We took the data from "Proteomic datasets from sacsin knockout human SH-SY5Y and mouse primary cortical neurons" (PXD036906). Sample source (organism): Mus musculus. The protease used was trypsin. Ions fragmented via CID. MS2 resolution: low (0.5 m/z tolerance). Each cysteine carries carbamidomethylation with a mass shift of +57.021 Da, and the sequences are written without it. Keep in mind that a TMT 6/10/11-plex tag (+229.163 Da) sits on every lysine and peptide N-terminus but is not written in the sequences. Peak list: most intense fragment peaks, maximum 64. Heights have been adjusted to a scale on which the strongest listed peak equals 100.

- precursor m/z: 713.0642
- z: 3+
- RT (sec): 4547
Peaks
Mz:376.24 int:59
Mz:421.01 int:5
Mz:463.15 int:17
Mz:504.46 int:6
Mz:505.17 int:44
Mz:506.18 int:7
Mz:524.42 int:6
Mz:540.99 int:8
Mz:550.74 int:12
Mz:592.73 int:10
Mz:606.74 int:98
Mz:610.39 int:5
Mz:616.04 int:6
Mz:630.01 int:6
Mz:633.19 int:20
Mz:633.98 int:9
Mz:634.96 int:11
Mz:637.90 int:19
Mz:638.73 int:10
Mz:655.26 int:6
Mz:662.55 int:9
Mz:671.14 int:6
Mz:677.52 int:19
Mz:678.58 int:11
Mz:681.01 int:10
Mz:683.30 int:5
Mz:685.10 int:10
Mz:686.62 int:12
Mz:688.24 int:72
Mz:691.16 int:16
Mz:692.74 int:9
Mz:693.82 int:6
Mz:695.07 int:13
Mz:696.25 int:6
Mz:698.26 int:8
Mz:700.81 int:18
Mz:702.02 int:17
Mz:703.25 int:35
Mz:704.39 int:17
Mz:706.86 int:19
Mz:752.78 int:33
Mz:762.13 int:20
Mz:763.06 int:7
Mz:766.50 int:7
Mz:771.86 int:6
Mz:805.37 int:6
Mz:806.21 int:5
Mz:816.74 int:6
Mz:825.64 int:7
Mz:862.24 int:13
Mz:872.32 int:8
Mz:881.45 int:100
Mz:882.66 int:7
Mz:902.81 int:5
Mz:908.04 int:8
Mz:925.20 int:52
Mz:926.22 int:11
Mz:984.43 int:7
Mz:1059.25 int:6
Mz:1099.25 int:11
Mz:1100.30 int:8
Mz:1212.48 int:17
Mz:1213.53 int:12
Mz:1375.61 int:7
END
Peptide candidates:
1) VSVSTPIADIYEQEK (0.99)
Modified residues: only the fixed ones | Monoisotopic mass: 2136.1720 Da | Mass error: -0.6 ppm | Share of listed intensity explained: 66% | From protein: Microtubule-associated protein 1 light chain 3 alpha (Map1lc3a, Q91VR7) | Position in protein: 89-103 | Measured neutral mass: 2136.171 Da
Explained peaks: y1 = 376.24, y5(2+) = 463.15, y2 = 505.17, y2 M+1 = 506.18, b9(2+) = 550.74, b10(2+) = 606.74, y3 = 633.19, b5-H2O = 685.10, b11(2+) = 688.24, b5 = 703.25, b5 M+1 = 704.39, p-H2O(3+) = 706.86, b12(2+) = 752.78, y4 = 762.13, y4 M+1 = 763.06, b13(2+) = 816.74, b14-H2O(2+) = 872.32, b14(2+) = 881.45, y5 = 925.20, y5 M+1 = 926.22, b8 = 984.43, b10 = 1212.48, b10 M+1 = 1213.53, b11 = 1375.61